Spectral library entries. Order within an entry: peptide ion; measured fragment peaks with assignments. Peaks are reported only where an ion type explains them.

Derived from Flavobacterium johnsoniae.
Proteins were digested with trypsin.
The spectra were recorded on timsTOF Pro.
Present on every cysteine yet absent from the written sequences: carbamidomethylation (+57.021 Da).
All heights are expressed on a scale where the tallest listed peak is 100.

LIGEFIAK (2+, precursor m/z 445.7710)
mass=218.151;height=2 <y2>
mass=331.228;height=6 <y3>
mass=334.138;height=28 <int(GEF)>
mass=413.236;height=2 <b4>
mass=478.302;height=9 <y4>
mass=532.314;height=1 <a5>
mass=560.300;height=1 <b5>
mass=607.345;height=1 <y5>
mass=664.367;height=100 <y6>
mass=777.448;height=25 <y7>
Probability: 0.99